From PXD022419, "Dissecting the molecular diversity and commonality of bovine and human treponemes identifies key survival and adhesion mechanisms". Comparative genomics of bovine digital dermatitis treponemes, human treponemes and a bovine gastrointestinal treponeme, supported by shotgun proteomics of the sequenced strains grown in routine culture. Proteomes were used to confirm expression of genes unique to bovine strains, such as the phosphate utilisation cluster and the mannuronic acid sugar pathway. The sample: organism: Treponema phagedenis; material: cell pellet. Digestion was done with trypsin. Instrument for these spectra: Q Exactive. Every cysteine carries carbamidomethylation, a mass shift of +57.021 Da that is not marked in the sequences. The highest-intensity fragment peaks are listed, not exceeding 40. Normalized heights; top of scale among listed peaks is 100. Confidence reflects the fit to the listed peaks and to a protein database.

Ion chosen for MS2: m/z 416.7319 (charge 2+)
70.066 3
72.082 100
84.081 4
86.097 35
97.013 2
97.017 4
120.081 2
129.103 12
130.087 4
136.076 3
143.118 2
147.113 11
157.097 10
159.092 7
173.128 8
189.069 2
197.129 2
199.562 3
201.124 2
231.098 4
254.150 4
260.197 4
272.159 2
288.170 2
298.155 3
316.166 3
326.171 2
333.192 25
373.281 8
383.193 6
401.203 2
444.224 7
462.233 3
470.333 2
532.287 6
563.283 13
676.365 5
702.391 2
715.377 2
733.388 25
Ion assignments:
147.113 y1 +K
333.192 y2 +W
462.233 y3 +E
563.283 y4 +T
676.365 y5 +L
733.388 y6 +G
157.097 b2 +VG
130.087 y1-NH3
316.166 y2-NH3
444.224 y3-H2O
715.377 y6-H2O
129.103 a2
231.098 int(TE)
254.150 int(GLT-H2O)
272.159 int(GLT)
401.203 int(GLTE)
72.082 immonium V
84.081 immonium K-NH3
86.097 immonium L/I
159.092 immonium W
Match: VGLTEWK - very strong
Theoretical neutral mass: 831.4491 Da | Mass error: +0.2 ppm | Bond coverage: 6 of 6 | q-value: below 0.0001 | Protein: Putative ABC transport system ATP-binding protein (SAMN04487775_101521, A0A1I3IDG5) | Position in protein: 177-183 | Neutral mass: 831.449 Da | Residues the ladder does not order: none